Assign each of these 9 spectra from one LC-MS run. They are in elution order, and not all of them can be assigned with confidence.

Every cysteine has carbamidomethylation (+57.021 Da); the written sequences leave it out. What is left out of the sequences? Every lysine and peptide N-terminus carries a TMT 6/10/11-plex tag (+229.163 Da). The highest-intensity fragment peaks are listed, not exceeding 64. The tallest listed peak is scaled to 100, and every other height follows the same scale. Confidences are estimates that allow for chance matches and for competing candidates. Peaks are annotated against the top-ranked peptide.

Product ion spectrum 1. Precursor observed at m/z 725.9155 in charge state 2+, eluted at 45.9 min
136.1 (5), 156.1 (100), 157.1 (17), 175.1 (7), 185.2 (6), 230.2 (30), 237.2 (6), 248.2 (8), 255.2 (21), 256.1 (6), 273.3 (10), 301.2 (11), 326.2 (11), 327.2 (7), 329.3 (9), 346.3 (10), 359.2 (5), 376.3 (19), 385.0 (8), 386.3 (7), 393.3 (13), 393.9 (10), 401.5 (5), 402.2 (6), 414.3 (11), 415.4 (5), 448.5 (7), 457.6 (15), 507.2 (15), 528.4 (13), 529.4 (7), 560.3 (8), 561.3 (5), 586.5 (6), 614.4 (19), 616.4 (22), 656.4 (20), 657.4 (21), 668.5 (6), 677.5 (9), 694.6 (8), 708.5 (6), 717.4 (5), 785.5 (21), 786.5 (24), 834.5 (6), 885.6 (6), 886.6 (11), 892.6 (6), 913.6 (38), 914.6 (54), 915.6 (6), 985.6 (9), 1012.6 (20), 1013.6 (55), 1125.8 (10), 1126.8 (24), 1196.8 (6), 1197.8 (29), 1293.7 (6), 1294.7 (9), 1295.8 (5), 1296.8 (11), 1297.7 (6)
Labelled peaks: 156.1: y1, 913.6: b6, 785.5: b5, 255.2: y2, 1012.6: b7, 656.4: b4, 528.4: b3, 301.2: b1, 414.3: b2, 326.2: y3, 273.3: a1, 1125.8: b8, 386.3: a2, 885.6: a6, 237.2: y2-H2O, 1196.8: b9, 1295.8: b10
Potential peptides:
#1 ALNQEQVIAVH (confidence 0.99)

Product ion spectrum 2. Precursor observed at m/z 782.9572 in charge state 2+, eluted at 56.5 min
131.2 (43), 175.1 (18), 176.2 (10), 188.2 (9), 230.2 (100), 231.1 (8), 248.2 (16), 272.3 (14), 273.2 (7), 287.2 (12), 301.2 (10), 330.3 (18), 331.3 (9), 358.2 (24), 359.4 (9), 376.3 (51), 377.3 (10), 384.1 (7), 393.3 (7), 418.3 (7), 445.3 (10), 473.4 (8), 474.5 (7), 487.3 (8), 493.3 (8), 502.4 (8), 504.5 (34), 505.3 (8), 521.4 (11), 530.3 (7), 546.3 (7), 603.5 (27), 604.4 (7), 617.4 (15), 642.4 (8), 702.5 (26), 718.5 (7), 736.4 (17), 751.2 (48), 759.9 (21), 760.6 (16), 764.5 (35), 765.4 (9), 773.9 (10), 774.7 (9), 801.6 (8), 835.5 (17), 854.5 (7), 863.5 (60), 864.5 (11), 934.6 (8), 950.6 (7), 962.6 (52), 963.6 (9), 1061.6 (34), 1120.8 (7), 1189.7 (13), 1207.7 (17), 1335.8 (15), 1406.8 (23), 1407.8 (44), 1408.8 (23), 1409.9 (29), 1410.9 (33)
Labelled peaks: 863.5: b7, 962.6: b8, 376.3: y1, 764.5: b6, 1061.6: b9, 504.5: y2, 603.5: y3, 702.5: y4, 358.2: b2, 330.3: a2, 835.5: a7, 1207.7: y9, 617.4: b5, 1189.7: b10 or y9-H2O, 287.2: b1, 864.5: b7 iso1, 773.9: parent-H2O^2+, 377.3: y1 iso1, 445.3: b3, 765.4: b6 iso1, 963.6: b8 iso1, 359.4: b2 iso1, 502.4: b4, 505.3: y2 iso1, 801.6: y5, 487.3: y2-NH3, 934.6: a8, 1120.8: y8
Potential peptides:
#1 GASGS[Formyl]FVVVQK (confidence 0.75)
#2 GAS[Formyl]GSFVVVQK (confidence 0.15)

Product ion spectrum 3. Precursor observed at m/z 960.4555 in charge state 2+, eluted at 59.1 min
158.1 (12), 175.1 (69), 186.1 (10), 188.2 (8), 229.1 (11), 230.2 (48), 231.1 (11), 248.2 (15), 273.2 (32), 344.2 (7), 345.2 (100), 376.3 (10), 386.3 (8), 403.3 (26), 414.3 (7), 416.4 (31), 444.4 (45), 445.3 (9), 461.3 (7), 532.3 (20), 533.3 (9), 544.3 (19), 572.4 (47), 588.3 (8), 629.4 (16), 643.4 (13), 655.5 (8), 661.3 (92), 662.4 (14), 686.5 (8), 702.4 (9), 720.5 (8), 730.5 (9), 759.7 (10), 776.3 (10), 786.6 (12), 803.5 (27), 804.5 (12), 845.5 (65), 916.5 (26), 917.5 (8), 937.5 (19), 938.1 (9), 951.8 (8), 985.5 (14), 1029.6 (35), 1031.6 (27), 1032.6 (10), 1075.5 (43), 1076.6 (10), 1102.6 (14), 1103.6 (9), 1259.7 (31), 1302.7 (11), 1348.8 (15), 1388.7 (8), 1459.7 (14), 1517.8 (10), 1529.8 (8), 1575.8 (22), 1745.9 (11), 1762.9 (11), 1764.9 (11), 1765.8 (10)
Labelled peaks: 345.2: b1, 661.3: y5, 175.1: y1, 845.5: b6, 572.4: b3, 444.4: b2, 1075.5: y9, 273.2: y2-NH3, 416.4: a2, 1259.7: b10, 1031.6: b8, 916.5: b7, 403.3: y3, 1575.8: y14, 532.3: y4, 544.3: a3, 629.4: b4, 1348.8: y12, 1459.7: y13-NH3, 662.4: y5 iso1, 643.4: y5-H2O, 158.1: y1-NH3, 1745.9: b14, 1076.6: y9 iso1, 1032.6: b8 iso1, 1517.8: b12, 776.3: y6, 445.3: b2 iso1, 730.5: b5, 702.4: a5, 533.3: y4 iso1, 1388.7: b11, 386.3: y3-NH3, 951.8: parent-H2O^2+, 917.5: b7 iso1
Potential peptides:
#1 DVQGTDAS[Formyl]LDEELDR (confidence 0.85)
#2 anything else (confidence 0.15)

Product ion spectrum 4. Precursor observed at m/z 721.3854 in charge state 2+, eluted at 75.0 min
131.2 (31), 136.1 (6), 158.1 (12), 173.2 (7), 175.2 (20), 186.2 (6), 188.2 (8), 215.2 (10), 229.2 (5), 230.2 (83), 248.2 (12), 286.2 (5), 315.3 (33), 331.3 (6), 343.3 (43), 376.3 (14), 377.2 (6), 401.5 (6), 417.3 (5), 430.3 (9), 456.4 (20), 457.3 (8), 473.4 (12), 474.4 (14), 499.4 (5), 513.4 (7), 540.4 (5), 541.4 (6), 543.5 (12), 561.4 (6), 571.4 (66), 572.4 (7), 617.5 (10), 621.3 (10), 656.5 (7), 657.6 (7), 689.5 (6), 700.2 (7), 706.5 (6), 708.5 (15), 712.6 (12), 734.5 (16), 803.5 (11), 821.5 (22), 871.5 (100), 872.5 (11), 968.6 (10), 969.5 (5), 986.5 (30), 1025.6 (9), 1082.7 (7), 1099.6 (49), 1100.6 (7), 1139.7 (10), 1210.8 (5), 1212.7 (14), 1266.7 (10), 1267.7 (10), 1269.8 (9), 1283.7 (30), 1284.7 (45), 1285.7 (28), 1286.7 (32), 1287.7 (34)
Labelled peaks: 871.5: y9, 571.4: b3, 1099.6: y11, 343.3: b1, 315.3: a1, 986.5: y10, 821.5: b5, 175.2: y1, 456.4: b2, 734.5: b4, 708.5: y8, 474.4: y6, 712.6: parent-H2O^2+, 543.5: a3, 158.1: y1-NH3, 803.5: b5-H2O, 872.5: y9 iso1, 215.2: y2-NH3, 621.3: y7, 1139.7: b9, 968.6: b6, 1025.6: b7, 457.3: b2 iso1, 1082.7: b8, 1100.6: y11 iso1, 572.4: b3 iso1, 706.5: a4, 136.1: immonium Y, 541.4: y11-H2O^2+, 286.2: y3-NH3, 1210.8: b10, 417.3: y5
Potential peptides:
#1 ILDYSFGGGAGR (confidence 0.99)

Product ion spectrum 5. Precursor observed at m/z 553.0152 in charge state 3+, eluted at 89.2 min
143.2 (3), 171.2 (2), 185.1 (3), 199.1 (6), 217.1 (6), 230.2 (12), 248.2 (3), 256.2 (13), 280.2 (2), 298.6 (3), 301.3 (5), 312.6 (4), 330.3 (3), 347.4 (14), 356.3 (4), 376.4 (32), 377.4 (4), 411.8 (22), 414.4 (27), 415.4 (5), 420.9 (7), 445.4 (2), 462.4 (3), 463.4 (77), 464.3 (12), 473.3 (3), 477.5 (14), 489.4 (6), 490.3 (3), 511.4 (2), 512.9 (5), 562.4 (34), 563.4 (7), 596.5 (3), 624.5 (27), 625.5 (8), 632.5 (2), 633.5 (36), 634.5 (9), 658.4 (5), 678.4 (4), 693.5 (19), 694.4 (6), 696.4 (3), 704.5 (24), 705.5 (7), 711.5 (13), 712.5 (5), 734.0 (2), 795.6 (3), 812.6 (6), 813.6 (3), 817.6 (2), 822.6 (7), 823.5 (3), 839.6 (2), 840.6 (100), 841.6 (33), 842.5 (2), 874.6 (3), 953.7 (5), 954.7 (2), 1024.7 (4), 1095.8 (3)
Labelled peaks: 840.6: b6, 463.4: y2, 633.5: y4, 562.4: y3, 841.6: b6 iso1, 376.4: y1, 624.5: b4, 414.4: b2, 704.5: y5, 411.8: b6-H2O^2+, 693.5: b5-H2O, 477.5: b7^2+, 256.2: b3^2+, 711.5: b5, 464.3: y2 iso1, 634.5: y4 iso1, 625.5: b4 iso1, 705.5: y5 iso1, 822.6: b6-H2O, 420.9: b6^2+, 563.4: y3 iso1, 694.4: b5-H2O iso1, 953.7: b7, 512.9: b8^2+, 415.4: b2 iso1, 712.5: b5 iso1, 301.3: b1, 377.4: y1 iso1, 1024.7: b8, 1095.8: b9, 596.5: a4, 823.5: b6-H2O iso1, 511.4: b3, 817.6: y6, 445.4: y2-H2O, 954.7: b7 iso1, 632.5: b11-H2O^2+
Potential peptides:
#1 ALPISEIAAVSK (confidence 0.99)

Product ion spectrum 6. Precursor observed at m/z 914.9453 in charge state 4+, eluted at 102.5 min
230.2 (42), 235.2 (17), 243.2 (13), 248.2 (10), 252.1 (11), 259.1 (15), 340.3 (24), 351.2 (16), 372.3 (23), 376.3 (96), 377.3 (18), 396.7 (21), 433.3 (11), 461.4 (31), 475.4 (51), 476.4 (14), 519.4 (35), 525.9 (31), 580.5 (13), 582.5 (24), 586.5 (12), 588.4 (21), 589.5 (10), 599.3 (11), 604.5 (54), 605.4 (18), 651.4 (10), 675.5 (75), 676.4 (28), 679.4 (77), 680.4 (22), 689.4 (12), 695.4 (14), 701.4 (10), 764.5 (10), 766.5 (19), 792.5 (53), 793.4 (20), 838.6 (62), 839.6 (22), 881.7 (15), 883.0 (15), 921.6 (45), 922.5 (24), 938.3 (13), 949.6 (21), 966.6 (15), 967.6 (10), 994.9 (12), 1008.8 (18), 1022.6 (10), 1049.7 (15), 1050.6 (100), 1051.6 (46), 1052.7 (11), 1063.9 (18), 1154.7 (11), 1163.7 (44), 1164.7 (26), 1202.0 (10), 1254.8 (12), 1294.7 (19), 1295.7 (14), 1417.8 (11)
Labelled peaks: 1050.6: b7, 376.3: y1, 679.4: b4, 675.5: y4, 838.6: y5, 604.5: y3, 792.5: b5, 475.4: y2, 1051.6: b7 iso1, 921.6: b6, 1163.7: b8, 519.4: b3, 461.4: b6^2+, 525.9: b7^2+, 676.4: y4 iso1, 1164.7: b8 iso1, 582.5: b8^2+, 922.5: b6 iso1, 372.3: b2, 680.4: b4 iso1, 839.6: y5 iso1, 949.6: y6-NH3, 793.4: b5 iso1, 1294.7: b9, 377.3: y1 iso1, 1063.9: b16^2+, 1008.8: y14^2+, 605.4: y3 iso1, 966.6: y6, 1295.7: b9 iso1, 476.4: y2 iso1, 938.3: b14^2+, 1254.8: y8, 586.5: y3-H2O, 994.9: b15^2+ or b22^3+, 1417.8: y9, 967.6: y6 iso1, 651.4: a4, 1202.0: b18^2+
Potential peptides:
#1 AAFCLEELMMTNPHNHLYCQQYAEVK at M+1 (confidence 0.85)
#2 anything else (confidence 0.15)

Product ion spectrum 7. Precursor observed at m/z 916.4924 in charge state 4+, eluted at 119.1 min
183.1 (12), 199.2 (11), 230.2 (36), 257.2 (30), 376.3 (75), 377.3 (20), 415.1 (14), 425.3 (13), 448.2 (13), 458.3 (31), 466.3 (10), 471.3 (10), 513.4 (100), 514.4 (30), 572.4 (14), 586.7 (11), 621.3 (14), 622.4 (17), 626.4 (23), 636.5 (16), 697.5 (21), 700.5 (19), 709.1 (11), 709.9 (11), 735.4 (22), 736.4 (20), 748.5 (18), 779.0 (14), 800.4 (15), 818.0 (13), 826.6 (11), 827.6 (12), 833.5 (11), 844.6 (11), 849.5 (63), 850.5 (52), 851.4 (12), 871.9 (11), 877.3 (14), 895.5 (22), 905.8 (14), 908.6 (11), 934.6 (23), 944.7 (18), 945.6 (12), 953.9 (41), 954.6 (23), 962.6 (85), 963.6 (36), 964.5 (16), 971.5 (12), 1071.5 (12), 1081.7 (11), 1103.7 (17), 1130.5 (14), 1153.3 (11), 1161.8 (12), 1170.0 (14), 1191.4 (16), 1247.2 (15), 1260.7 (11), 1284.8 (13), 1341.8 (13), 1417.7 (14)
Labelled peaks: 513.4: y2, 962.6: b6, 376.3: y1, 849.5: b5, 953.9: y16^2+, 963.6: b6 iso1, 458.3: b2, 257.2: y2^2+, 514.4: y2 iso1, 626.4: y3, 934.6: a6, 735.4: b4, 697.5: y4, 377.3: y1 iso1, 621.3: b3, 1284.8: y9, 1341.8: y10 or b10-NH3, 1161.8: b19^2+, 826.6: y5, 471.3: y6^2+
Potential peptides:
#1 LDYNNIPTVVFS[Formyl]HPPIGTVGLTEDEAIHK (confidence 0.60)
#2 LDYNNIPT[Formyl]VVFSHPPIGTVGLTEDEAIHK (confidence 0.20)
#3 anything else (confidence 0.20)

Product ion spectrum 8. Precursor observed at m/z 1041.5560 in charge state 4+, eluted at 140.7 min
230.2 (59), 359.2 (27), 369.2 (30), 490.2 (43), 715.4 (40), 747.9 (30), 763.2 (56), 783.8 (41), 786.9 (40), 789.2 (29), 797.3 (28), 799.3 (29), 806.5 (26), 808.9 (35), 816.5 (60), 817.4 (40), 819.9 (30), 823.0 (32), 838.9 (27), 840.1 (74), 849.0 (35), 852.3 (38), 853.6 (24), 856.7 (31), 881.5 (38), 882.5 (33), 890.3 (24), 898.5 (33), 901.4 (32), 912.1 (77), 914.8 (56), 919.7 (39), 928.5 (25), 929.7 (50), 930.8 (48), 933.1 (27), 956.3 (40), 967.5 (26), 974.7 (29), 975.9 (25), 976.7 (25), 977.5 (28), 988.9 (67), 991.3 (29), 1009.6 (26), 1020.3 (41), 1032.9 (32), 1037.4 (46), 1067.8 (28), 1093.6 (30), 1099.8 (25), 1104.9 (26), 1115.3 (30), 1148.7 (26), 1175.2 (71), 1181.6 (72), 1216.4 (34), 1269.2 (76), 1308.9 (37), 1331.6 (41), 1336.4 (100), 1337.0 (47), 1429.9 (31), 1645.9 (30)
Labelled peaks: 912.1: y25^3+, 840.1: y23^3+, 1181.6: y22^2+, 816.5: b5, 929.7: b6, 1337.0: y13, 817.4: b5 iso1, 1216.4: y32^3+, 1032.9: y19^2+ or b25^3+, 1429.9: b10, 369.2: y3-NH3, 1093.6: b17^2+, 1645.9: b12, 1067.8: y10, 359.2: b1
Potential peptides:
#1 ESAWILQQEDTDRPSISSNRPWGLVSLLLPSAPNR at M+1 (confidence 0.85)
#2 anything else (confidence 0.15)

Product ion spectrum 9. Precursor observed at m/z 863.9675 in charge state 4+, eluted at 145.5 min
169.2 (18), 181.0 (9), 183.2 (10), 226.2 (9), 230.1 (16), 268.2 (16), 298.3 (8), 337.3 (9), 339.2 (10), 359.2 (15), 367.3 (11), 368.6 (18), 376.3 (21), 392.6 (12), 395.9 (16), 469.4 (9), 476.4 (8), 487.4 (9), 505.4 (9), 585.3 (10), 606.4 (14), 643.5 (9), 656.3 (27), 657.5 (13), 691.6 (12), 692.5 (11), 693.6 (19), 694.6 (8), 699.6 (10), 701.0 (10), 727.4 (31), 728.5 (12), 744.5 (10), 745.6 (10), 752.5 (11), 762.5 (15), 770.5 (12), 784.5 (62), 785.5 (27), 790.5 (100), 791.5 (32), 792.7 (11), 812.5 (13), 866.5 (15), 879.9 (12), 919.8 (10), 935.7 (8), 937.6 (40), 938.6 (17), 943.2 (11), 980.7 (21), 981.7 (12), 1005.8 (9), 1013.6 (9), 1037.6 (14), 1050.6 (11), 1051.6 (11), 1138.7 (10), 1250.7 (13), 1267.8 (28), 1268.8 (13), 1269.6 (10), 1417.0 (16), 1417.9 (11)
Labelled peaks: 790.5: y5, 784.5: b6, 937.6: y6, 791.5: y5 iso1, 727.4: b5, 785.5: b6 iso1, 656.3: b4, 980.7: b8, 376.3: y1, 693.6: y4, 938.6: y6 iso1, 1417.0: y11, 395.9: y5^2+, 359.2: b1, 1037.6: b9, 606.4: y3, 657.5: b4 iso1, 981.7: b8 iso1, 728.5: b5 iso1, 1050.6: y7, 1417.9: y11 iso1, 1138.7: b10, 585.3: b3, 505.4: y2, 469.4: y6^2+, 487.4: y2-H2O, 694.6: y4 iso1
Potential peptides:
#1 EPEAAGPVGTEPTVETLEPLGVLFPSTT[Formyl]K (confidence 0.85)
#2 EPEAAGPVGTEPTVETLEPLGVLFPST[Formyl]TK (confidence 0.05)

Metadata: The origin of the sample is Homo sapiens. Proteins were proteolysed with trypsin. The mass spectrometer used was Orbitrap Fusion, with HCD as the fragmentation method. Fragment m/z values are accurate only to about 0.5.